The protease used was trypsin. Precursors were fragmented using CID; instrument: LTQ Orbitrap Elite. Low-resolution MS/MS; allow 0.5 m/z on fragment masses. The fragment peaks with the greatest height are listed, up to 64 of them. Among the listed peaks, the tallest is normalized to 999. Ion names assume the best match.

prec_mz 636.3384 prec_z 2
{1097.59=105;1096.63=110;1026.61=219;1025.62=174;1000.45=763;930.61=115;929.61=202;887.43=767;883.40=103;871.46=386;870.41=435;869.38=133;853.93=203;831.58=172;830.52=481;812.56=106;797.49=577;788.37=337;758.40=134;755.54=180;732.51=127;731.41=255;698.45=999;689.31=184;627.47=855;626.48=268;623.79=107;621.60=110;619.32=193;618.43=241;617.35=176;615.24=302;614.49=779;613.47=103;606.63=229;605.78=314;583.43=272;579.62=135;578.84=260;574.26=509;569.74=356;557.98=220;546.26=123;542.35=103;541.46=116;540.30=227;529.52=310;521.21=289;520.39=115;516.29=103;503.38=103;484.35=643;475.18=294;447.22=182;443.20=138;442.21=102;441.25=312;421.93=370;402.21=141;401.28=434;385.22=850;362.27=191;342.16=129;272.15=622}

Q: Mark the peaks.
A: y2 at 272.15 | y3 at 385.22 | y4 at 484.35 | y5 at 583.43 | y6 at 698.45 | y7 at 797.49 | y9 at 1025.62 | b4 at 475.18 | b5 at 574.26 | b6 at 689.31 | b7 at 788.37 | b8 at 887.43 | b9 at 1000.45 | b8-H2O at 869.38 | a4 at 447.22 | a5 at 546.26 | precursor-H2O 2+ at 627.47

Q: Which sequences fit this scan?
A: MDDLVDVVIPR
Chance of being right: 99%

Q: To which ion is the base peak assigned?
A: m/z 698.45 is labelled y6, which refers to the last 6 residues (DVVIPR), charge 1+.

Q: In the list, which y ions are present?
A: y2, y3, y4, y5, y6, y7 and y9.

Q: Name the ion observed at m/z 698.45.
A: The annotation at m/z 698.45 is y6, which stands for the last 6 residues (DVVIPR), charge 1+.